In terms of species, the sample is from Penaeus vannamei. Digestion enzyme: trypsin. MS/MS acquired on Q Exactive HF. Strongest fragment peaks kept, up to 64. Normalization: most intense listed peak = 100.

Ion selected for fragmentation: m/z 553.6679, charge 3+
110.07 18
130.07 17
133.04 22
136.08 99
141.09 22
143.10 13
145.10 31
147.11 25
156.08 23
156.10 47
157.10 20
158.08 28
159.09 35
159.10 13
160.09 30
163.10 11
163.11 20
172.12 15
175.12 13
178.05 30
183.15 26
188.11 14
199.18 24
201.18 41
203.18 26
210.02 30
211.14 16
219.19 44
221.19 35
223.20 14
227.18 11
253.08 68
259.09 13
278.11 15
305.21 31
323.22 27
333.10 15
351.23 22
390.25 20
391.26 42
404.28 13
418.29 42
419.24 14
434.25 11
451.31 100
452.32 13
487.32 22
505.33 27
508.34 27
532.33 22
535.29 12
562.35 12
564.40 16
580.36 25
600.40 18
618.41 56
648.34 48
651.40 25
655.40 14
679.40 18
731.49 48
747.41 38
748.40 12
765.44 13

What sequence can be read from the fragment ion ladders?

The precursor has m/z 553.6679 and charge 3+, which gives a neutral mass of 1657.982 Da.

With water plus a proton (19.018) as the starting point, the y ladder from the C-terminus reads:
y1 451.31: +432.29 = K(+304.21)
y2 580.36: +129.05 = E
y3 651.40: +71.04 = A
y4 765.44: +114.04 = N
Difference between MH+ and the last y ion: 893.55 = residues not identified by this step

The b ladder begins at 1.007 (a proton) and is read from the N-terminus:
b1 418.29: +417.28 = L/I with the terminal +304.21
b2 505.33: +87.04 = S
b3 618.41: +113.08 = L/I
b4 731.49: +113.08 = L/I

b 731.49 plus y 765.44 differs from the neutral mass plus two protons by 163.07 = Y

The peptide [iTRAQ8plex]-ISLLYNAEK[iTRAQ8plex] is the match, with a theoretical mass of 1657.986 Da. The ladders do not distinguish L from I.

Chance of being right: 99%
Identified fragments: {"Y immonium": 136.08, "b1": 418.29, "y1": 451.31, "b2-H2O": 487.32, "b2": 505.33, "y2-H2O": 562.35, "y2": 580.36, "b3-H2O": 600.40, "b3": 618.41, "y3": 651.40, "b4": 731.49, "y4-NH3": 748.40, "y4": 765.44}